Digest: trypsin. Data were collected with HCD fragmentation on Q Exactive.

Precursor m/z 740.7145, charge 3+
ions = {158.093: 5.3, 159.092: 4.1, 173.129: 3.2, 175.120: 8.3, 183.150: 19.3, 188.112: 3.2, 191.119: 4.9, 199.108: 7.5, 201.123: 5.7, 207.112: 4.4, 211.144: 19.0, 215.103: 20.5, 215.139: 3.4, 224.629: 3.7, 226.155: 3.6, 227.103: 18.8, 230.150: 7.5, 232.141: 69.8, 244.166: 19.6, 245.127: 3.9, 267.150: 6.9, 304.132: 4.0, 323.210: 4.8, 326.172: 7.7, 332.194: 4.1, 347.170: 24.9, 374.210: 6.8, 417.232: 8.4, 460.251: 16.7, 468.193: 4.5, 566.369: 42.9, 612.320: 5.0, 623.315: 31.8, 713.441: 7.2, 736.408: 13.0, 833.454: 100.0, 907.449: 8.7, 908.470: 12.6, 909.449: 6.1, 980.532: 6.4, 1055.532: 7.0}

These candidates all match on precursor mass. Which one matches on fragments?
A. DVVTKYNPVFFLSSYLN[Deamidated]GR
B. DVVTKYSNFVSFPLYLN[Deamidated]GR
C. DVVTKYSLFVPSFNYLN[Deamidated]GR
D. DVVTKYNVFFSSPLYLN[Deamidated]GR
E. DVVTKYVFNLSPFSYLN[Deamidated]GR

Answer: B

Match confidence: 0.99
Peak identities:
y7+ 833.45
y2+ 232.14
y5+ 623.32
y3+ 347.17
b2+ 215.10
internal-PL-CO 183.15
internal-PL 211.14
y4+ 460.25
y6+ 736.41
b8+ 907.45
y7++ 417.23
y1+ 175.12
internal-TK 230.15
internal-PLY 374.21
y8+ 980.53
internal-VT 201.12
y1-NH3+ 158.09
internal-FP 245.13
internal-VT-CO 173.13